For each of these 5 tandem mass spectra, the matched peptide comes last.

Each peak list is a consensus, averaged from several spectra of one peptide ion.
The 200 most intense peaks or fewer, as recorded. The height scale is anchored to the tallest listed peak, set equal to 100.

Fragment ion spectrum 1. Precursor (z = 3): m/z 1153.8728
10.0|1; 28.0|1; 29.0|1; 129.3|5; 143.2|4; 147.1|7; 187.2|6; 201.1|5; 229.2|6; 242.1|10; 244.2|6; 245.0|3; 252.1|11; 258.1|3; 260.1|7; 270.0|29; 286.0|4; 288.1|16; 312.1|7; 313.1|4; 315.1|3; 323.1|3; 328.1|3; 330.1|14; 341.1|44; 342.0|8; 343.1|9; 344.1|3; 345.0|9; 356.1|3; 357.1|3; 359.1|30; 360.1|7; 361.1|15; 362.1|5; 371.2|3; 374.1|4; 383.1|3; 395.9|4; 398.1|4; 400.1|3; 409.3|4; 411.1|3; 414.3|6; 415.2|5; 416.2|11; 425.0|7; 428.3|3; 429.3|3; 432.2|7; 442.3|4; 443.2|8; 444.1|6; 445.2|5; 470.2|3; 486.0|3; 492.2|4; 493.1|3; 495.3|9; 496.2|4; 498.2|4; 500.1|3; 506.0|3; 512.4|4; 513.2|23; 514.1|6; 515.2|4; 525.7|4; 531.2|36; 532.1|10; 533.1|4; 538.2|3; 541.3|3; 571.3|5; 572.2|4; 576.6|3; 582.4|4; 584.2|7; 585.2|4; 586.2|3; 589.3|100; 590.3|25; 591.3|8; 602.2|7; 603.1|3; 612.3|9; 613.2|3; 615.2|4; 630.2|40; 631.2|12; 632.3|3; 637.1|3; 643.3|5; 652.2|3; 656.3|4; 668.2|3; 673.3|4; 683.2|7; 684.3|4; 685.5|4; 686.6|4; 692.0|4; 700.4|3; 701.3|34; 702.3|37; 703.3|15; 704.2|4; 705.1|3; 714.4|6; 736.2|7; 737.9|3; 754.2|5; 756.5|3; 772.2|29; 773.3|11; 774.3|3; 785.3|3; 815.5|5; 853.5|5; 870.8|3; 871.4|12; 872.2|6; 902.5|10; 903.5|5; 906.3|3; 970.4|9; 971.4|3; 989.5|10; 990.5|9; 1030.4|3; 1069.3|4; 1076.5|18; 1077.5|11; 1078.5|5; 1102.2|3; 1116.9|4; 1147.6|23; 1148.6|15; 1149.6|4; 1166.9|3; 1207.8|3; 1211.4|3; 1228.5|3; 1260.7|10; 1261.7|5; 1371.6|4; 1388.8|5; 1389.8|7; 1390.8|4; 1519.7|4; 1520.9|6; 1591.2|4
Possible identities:
- (+42.01)-GSTAGDVAAVVDEEAC(+57.02)MYAMQ(+0.98)LASSSILPMTLK [99%]
Mods: acetylation on the N-terminus, carbamidomethylation on C16 and deamidation on Q21
Share of listed intensity explained: 61%
Bonds covered: 19 of 32
Taxon: Zea mays
Peaks accounted for: {"147.1": "y1", "242.1": "y2-H2O", "270.0": "b3-H2O", "288.1": "b3", "341.1": "b4-H2O", "359.1": "b4", "360.1": "b4 M+1", "361.1": "y3", "362.1": "y3 M+1", "398.1": "b5-H2O", "416.2": "b5", "492.2": "y4", "495.3": "y9^2+", "513.2": "b6-H2O", "514.1": "b6-H2O M+1", "531.2": "b6", "532.1": "b6 M+1", "571.3": "y5-H2O", "589.3": "y5", "590.3": "y5 M+1", "612.3": "b7-H2O", "613.2": "b7-H2O M+1", "630.2": "b7", "631.2": "b7 M+1", "683.2": "b8-H2O", "684.3": "b8-H2O M+1", "701.3": "b8", "702.3": "y6", "703.3": "y6 M+1", "772.2": "b9", "773.3": "b9 M+1", "815.5": "y7", "871.4": "b10", "872.2": "b10 M+1", "902.5": "y8", "903.5": "y8 M+1", "970.4": "b11 or b19^2+", "989.5": "y9", "1076.5": "y10", "1077.5": "y10 M+1", "1147.6": "y11", "1148.6": "y11 M+1", "1260.7": "y12", "1261.7": "y12 M+1"}

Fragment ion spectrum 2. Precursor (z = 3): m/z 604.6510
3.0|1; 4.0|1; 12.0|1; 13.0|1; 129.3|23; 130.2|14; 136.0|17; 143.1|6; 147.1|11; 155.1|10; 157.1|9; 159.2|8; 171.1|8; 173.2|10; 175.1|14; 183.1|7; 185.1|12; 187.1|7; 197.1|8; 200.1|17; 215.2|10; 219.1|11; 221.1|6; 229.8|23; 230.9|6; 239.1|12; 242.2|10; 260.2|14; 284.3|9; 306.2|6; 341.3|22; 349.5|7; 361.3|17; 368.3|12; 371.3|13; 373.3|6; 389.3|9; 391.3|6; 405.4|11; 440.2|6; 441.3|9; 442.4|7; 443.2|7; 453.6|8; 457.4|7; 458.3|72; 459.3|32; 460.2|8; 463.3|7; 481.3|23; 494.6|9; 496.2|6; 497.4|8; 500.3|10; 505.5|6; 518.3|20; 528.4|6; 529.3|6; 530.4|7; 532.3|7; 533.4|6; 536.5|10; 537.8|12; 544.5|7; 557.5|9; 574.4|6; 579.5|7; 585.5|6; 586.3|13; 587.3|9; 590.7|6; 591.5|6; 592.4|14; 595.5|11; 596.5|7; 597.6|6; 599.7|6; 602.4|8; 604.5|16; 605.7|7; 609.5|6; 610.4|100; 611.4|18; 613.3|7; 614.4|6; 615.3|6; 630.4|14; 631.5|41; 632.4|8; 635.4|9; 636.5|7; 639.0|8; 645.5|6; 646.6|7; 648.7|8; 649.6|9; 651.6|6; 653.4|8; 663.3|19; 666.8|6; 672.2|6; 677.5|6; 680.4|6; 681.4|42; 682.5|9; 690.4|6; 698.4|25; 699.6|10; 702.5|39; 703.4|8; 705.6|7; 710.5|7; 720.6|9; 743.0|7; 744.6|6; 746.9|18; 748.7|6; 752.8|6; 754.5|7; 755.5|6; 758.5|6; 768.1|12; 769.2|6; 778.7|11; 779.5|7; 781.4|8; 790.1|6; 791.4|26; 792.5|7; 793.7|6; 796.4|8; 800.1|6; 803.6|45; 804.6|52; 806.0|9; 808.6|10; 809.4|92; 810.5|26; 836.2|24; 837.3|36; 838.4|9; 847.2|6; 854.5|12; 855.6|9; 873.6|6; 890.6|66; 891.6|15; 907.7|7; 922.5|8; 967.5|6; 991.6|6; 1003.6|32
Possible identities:
- HTELEAQLSTAIEELK [99%]
Mods: none
Share of listed intensity explained: 39%
Bonds covered: 14 of 15
Peaks accounted for: {"147.1": "y1", "239.1": "b2", "242.2": "y2-H2O", "260.2": "y2", "341.3": "b6^2+", "368.3": "b3", "371.3": "y3-H2O", "389.3": "y3", "405.4": "b7^2+", "463.3": "b4-H2O", "481.3": "b4", "518.3": "y4", "610.4": "b5", "611.4": "b5 M+1", "631.5": "y5", "632.4": "y5 M+1", "653.4": "a6", "663.3": "b6-H2O", "681.4": "b6", "682.5": "b6 M+1", "702.5": "y6", "791.4": "b7-H2O", "803.6": "y7", "809.4": "b7", "810.5": "b7 M+1", "890.6": "y8", "891.6": "y8 M+1", "922.5": "b8", "991.6": "b9-H2O", "1003.6": "y9"}

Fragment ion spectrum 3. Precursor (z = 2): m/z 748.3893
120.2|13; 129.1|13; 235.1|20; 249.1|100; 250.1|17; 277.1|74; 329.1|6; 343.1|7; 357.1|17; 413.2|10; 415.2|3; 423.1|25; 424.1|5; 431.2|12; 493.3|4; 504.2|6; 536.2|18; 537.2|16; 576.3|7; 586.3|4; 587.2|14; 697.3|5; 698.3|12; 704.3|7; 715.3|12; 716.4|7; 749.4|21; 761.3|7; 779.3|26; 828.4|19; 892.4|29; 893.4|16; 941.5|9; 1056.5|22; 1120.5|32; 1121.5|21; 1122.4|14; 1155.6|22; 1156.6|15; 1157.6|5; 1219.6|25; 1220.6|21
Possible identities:
- IYVDLLQDLM(+15.99)EK [99%]
Mods: oxidation on M10
Share of listed intensity explained: 62%
Bonds covered: 6 of 11
Peaks accounted for: {"129.1": "y1-H2O", "249.1": "a2", "277.1": "b2", "423.1": "y3", "424.1": "y3 M+1", "536.2": "y4", "576.3": "a5", "586.3": "b5-H2O", "587.2": "b5-NH3", "761.3": "y6-H2O", "779.3": "y6", "828.4": "b7-NH3", "892.4": "y7", "893.4": "y7 M+1", "1056.5": "b9-NH3", "1120.5": "y9", "1121.5": "y9 M+1", "1219.6": "y10"}

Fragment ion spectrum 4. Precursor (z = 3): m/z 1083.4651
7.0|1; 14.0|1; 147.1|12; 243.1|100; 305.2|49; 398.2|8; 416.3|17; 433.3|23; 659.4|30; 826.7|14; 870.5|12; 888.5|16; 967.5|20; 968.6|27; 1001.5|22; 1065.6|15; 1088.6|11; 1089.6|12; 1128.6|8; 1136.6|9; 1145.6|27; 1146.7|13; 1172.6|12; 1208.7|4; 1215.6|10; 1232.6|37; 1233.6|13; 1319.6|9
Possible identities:
- IETSTSTNAEHNESQGADGSSGSNGNGPEQTGK [90%]
Mods: none
Share of listed intensity explained: 76%
Bonds covered: 10 of 32
Peaks accounted for: {"147.1": "y1", "243.1": "b2", "305.2": "y3", "433.3": "y4", "659.4": "y6", "870.5": "y9-NH3 or b17-H2O^2+", "888.5": "b9-NH3", "1001.5": "y10", "1088.6": "y11", "1128.6": "y12-NH3", "1145.6": "y12", "1146.7": "y12 M+1", "1172.6": "y24^2+ or b24-H2O^2+", "1215.6": "y13-NH3", "1232.6": "y13", "1233.6": "y13 M+1", "1319.6": "y14"}

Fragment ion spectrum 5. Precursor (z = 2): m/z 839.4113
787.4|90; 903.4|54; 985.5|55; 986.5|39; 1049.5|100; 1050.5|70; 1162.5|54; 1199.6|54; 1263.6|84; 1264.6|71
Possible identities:
- GEEVTLM(+15.99)DWGNAIVK [90%]
Mods: oxidation on M7
Share of listed intensity explained: 70%
Bonds covered: 4 of 14
Peaks accounted for: {"787.4": "y7", "1049.5": "y9", "1050.5": "y9 M+1", "1162.5": "y10", "1263.6": "y11", "1264.6": "y11 M+1"}

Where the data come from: Sample species: Zea mays. Tandem mass spectra were obtained by HCD. Fragments were measured at unit resolution, so match them within 0.5 m/z.